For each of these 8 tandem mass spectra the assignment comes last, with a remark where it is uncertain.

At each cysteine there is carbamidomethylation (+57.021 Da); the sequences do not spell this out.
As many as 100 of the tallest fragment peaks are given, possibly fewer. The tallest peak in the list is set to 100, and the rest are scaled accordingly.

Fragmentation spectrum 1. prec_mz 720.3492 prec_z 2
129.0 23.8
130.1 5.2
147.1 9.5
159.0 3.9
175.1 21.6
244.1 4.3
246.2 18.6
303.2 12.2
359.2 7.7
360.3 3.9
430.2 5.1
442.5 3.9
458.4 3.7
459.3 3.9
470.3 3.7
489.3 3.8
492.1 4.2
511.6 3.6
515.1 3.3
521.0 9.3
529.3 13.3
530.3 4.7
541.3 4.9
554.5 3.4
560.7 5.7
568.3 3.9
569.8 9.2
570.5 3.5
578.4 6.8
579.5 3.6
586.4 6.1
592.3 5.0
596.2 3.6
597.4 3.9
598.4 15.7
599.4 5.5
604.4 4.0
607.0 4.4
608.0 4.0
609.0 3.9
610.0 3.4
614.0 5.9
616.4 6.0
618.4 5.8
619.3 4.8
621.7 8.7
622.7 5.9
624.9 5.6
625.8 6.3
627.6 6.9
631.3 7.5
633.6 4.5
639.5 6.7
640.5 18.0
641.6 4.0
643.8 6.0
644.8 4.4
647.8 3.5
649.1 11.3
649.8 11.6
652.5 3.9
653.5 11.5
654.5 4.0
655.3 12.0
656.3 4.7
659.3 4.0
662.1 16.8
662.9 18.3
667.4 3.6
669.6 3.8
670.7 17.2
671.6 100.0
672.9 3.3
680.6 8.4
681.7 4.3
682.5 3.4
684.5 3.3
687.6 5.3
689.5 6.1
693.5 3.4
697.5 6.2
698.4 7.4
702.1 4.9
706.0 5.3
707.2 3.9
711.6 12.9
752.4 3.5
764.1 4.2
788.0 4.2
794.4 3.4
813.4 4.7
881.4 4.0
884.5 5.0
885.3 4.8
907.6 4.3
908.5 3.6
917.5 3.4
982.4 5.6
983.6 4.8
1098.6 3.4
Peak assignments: 175.1 [y(1) +R] | 470.3 [y(3) +QS(ph)] | 884.5 [y(7)] | 670.7 [y(12)^2+] | 459.3 [b(5)] | 586.4 [y(5)-H3PO4] | 621.7 [y(12)-H3PO4^2+] | 303.2 [a(4)] | 671.6 [prec-H3PO4^2+] | 711.6 [prec-H2O^2+]
Best hit: VSGSQPSILTQS(ph)R (prob. 55%) or VSGSQPSILT(ph)QSR (prob. 20%) or VSGS(ph)QPSILTQSR (prob. 10%) or VSGSQPS(ph)ILTQSR (prob. 10%)
Localization is not certain.
Measured neutral mass: 1438.684 Da

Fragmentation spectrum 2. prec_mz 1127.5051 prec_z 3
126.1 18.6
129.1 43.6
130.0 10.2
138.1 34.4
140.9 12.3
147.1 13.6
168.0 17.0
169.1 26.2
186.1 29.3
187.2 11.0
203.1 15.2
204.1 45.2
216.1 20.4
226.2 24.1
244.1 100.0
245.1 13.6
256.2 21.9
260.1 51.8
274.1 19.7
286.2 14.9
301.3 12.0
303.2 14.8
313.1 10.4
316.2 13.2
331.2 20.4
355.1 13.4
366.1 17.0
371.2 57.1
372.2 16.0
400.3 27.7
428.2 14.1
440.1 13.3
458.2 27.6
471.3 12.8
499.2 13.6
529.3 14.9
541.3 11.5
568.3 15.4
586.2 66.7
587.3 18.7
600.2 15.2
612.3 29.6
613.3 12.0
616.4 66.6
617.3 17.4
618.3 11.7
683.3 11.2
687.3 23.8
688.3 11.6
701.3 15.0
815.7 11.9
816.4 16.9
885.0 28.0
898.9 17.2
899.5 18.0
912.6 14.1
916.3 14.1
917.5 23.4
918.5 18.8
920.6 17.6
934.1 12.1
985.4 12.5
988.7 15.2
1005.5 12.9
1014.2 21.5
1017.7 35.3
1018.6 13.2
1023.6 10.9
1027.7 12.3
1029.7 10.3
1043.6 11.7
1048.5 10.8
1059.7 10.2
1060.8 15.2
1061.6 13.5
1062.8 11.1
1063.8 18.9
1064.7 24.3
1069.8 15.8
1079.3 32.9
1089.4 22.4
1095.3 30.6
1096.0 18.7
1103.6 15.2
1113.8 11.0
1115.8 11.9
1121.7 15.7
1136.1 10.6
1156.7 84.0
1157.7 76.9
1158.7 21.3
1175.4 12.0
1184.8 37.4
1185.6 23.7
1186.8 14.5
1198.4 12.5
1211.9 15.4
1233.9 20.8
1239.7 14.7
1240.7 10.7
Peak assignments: 147.1 [y(1) +K] | 244.1 [y(2) +P] | 616.4 [y(6)] | 816.4 [y(8) +EA] | 917.5 [y(9) +T] | 1156.7 [y(12) +PAA] | 1184.8 [y(24)^2+] | 1017.7 [y(31)^3+] | 203.1 [b(2) +SD] | 260.1 [b(3) +G] | 331.2 [b(4) +A] | 428.2 [b(5) +P] | 499.2 [b(6) +A] | 586.2 [b(7) +S] | 701.3 [b(8) +D] | 1079.3 [b(34)^3+] | 129.1 [y(1)-H2O] | 226.2 [y(2)-H2O] | 313.1 [b(4)-H2O] | 683.3 [b(8)-H2O] | 303.2 [a(4)] | 687.3 [b(15)^2+ or y(7)] | 885.0 [y(17)^2+ or b(20)-H2O^2+] | 899.5 [y(9)-H2O or b(10)-NH3] | 1095.3 [prec-H3PO4^3+] | 1121.7 [prec-H2O^3+] | 587.3 [b(7) iso1] | 617.3 [y(6) iso1] | 1157.7 [y(12) iso1]
Best hit: SDGAPASDSKPGSSEAAPSSKET(ph)PAATEAPSSTPK (prob. 45%) or SDGAPASDSKPGSSEAAPSS(ph)KETPAATEAPSSTPK (prob. 20%) or SDGAPASDSKPGSSEAAPS(ph)SKETPAATEAPSSTPK (prob. 15%) or SDGAPASDSKPGSS(ph)EAAPSSKETPAATEAPSSTPK (prob. 10%)
Localization is not certain.
Measured neutral mass: 3379.493 Da

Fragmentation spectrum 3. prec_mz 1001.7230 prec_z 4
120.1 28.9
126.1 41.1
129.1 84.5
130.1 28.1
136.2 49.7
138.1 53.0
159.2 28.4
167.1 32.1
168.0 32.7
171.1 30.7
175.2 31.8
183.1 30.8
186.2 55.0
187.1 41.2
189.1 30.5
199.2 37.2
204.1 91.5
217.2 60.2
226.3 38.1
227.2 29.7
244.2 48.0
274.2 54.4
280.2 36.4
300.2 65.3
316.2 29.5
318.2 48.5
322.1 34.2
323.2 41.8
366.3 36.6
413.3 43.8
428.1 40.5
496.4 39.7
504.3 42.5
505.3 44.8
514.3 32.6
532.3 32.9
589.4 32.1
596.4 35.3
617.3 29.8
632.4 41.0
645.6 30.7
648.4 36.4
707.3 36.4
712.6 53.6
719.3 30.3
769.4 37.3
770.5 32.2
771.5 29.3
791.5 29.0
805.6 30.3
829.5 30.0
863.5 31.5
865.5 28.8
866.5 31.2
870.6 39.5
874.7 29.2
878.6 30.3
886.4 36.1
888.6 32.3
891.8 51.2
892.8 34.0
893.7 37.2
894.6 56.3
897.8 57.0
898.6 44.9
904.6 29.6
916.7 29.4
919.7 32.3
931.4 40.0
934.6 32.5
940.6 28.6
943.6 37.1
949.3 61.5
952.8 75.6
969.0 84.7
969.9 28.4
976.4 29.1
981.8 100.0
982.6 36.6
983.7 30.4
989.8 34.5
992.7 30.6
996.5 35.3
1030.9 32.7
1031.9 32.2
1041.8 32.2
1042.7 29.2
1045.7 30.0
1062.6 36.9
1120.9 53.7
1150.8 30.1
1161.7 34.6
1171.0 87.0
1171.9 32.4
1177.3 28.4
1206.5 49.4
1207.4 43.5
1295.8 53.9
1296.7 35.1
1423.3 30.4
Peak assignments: none
Best hit: no confident match
Measured neutral mass: 4002.863 Da

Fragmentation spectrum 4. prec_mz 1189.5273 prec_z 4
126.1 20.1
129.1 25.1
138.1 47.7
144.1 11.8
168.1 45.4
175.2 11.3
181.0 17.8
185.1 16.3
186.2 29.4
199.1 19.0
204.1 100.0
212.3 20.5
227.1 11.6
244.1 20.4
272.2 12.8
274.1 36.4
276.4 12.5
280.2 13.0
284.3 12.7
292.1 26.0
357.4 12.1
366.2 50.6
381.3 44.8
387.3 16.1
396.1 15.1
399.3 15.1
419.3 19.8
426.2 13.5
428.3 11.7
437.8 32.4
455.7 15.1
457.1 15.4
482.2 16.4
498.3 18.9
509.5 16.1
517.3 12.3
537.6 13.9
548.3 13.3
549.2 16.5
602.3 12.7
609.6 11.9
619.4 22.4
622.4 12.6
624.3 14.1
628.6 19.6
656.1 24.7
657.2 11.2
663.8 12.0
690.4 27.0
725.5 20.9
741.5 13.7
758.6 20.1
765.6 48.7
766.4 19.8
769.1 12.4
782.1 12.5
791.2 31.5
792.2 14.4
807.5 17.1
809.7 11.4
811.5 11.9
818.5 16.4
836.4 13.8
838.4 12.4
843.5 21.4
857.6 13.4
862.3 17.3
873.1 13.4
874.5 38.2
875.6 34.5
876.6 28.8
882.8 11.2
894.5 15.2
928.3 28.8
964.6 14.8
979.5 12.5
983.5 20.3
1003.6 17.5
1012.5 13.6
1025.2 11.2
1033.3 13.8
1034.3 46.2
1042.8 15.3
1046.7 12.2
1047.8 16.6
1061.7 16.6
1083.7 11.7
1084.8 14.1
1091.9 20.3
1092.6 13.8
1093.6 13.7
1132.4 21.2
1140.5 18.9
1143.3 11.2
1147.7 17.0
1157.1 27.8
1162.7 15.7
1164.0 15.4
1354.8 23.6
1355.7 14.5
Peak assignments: none
Best hit: not identified
Measured neutral mass: 4754.080 Da

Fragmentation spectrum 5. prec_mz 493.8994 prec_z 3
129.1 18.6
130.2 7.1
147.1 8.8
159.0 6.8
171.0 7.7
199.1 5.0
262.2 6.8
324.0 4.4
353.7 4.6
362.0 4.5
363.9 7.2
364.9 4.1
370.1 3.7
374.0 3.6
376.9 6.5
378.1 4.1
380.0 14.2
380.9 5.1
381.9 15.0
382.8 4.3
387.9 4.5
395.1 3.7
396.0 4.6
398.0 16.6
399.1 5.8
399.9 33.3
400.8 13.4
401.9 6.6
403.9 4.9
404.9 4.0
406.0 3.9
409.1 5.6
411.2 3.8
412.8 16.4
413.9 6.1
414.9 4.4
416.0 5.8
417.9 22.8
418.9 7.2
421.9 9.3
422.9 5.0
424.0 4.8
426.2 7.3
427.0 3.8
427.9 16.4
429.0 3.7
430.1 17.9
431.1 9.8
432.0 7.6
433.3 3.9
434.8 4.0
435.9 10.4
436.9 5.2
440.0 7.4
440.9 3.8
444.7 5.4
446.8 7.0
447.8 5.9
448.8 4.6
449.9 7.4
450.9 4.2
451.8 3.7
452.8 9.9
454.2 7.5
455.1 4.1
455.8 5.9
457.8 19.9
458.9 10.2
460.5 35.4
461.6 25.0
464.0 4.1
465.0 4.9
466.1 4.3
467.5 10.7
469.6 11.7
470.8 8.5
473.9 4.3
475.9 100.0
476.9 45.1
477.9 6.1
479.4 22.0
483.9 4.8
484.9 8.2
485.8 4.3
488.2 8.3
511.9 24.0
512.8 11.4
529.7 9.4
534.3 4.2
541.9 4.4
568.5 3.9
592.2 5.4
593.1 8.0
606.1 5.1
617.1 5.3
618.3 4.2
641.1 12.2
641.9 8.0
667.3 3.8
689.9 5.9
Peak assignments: 147.1 [y(1) +K] | 262.2 [y(2) +D] | 430.1 [y(4) +PA] | 412.8 [y(7)^2+ +ARS(ph)] | 460.5 [y(12)^3+] | 199.1 [b(2) +TP] | 129.1 [y(1)-H2O] | 641.1 [y(12)-H3PO4^2+ or y(11)^2+] | 488.2 [prec-H2O^3+]
Best hit: TPAKEEARS(ph)PADK (prob. 99%)
Measured neutral mass: 1478.676 Da

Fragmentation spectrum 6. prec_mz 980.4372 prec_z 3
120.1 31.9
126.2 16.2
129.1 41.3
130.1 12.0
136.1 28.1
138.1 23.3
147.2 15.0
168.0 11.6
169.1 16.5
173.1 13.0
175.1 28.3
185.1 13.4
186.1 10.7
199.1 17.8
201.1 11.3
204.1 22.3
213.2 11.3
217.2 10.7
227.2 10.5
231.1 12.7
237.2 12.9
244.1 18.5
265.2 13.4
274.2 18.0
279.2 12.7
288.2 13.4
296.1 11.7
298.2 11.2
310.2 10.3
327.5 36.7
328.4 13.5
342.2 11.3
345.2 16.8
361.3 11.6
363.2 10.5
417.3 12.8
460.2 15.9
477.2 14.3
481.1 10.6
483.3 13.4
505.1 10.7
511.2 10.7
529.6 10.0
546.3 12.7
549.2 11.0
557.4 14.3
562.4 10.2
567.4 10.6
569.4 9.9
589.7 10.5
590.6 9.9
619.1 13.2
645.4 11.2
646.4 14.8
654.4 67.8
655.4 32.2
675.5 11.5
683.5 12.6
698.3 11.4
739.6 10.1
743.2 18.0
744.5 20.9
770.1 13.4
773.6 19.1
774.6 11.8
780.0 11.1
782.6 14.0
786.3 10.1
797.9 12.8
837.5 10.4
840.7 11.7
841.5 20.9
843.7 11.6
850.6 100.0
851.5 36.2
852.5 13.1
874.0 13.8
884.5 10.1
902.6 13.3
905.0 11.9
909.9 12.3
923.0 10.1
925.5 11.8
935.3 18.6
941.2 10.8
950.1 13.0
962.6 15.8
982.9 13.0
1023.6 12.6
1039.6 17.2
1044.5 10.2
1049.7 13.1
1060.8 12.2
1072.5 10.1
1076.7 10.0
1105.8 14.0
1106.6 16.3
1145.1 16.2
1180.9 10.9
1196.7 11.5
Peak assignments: none
Best hit: no reliable match
Measured neutral mass: 2938.290 Da

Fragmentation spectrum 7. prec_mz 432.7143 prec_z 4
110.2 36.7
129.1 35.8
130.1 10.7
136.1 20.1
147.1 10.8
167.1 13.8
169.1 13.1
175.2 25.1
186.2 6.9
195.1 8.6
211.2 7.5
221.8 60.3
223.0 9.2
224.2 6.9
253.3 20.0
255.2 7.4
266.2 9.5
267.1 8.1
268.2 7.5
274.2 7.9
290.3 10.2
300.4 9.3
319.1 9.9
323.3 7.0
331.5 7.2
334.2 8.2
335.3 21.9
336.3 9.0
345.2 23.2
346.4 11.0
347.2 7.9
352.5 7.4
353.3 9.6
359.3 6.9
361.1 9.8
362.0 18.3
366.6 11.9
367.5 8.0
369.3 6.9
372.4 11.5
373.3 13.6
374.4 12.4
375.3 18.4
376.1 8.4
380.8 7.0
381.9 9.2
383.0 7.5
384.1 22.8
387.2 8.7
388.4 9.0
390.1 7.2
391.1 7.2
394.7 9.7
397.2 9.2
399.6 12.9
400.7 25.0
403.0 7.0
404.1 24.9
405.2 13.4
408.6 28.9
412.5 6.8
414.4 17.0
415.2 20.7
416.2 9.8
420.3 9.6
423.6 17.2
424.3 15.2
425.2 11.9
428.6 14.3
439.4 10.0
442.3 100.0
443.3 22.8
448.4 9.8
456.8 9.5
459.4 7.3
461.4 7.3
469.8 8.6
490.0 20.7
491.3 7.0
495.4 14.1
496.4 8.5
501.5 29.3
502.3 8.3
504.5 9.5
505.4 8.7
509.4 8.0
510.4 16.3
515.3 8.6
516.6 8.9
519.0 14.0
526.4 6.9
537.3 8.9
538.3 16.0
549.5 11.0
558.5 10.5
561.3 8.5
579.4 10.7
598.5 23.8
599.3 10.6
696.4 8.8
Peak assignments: 175.2 [y(1) +R] | 274.2 [y(2) +V] | 345.2 [y(3) +A] | 442.3 [y(4) +P] | 221.8 [y(4)^2+] | 579.4 [y(5) +H] | 439.4 [y(8)^2+ +GQL] | 490.0 [y(9)^2+ +T] | 558.5 [y(10)^2+ +H] | 186.2 [b(2) +KG] | 255.2 [b(3)-H3PO4] | 526.4 [b(10)-H3PO4^2+] | 515.3 [b(5)-H3PO4 or y(13)^3+] | 408.6 [prec-H3PO4^4+] | 110.2 [Imm-H] | 136.1 [Imm-Y] | 443.3 [y(4) iso1]
Best hit: KGS(ph)PYHTGQLHPAVR (prob. 98%)
Measured neutral mass: 1726.828 Da

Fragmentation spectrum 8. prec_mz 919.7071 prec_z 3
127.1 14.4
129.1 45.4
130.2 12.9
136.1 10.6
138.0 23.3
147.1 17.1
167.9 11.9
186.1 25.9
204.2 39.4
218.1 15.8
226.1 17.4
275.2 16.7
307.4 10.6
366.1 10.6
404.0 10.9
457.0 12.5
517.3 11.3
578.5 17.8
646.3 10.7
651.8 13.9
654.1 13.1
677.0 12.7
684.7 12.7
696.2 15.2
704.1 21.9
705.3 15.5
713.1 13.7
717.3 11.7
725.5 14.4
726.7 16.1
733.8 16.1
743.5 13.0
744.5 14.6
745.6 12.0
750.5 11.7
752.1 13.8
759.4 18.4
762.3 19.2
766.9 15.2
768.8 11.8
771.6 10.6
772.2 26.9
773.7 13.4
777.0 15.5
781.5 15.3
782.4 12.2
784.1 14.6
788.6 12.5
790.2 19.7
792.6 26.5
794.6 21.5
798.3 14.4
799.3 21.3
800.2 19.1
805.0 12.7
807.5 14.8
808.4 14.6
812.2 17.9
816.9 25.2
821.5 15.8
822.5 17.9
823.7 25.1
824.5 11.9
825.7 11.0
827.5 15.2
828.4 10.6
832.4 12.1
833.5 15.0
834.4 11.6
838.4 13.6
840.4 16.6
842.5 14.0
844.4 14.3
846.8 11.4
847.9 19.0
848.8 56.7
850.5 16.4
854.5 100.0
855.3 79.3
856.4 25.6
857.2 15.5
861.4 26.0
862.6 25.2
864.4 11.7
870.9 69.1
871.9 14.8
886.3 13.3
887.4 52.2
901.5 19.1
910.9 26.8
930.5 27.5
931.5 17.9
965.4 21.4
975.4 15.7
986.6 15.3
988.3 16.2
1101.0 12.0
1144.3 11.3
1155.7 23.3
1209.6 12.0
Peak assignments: 147.1 [y(1) +K] | 204.2 [y(2) +G] | 275.2 [y(3) +A] | 517.3 [y(5) +LE] | 833.5 [y(8) +NSD] | 930.5 [y(9) +P] | 1155.7 [y(11) +PK] | 847.9 [y(15)^2+] | 129.1 [y(1)-H2O] | 965.4 [b(9)-H3PO4] | 1209.6 [b(11)-H3PO4] | 226.1 [b(3)-H2O or b(5)-H3PO4^2+] | 850.5 [b(14)^2+ or b(8)-H3PO4] | 887.4 [prec-H3PO4^3+] | 931.5 [y(9) iso1]
Best hit: ADGS(ph)HREDDEDS(ph)KPKPNSDLEAGK (prob. 98%)
Measured neutral mass: 2756.099 Da

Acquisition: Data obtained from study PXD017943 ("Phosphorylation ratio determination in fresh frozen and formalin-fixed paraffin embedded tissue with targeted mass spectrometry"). The sample originates from Homo sapiens. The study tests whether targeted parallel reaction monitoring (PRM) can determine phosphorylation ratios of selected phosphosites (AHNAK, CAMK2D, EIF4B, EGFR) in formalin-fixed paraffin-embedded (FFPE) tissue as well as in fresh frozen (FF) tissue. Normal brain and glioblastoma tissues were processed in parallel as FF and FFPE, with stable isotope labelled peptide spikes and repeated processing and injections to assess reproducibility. The instrument in this experiment was Orbitrap Fusion Lumos. Low-resolution MS/MS; allow 0.5 m/z on fragment masses.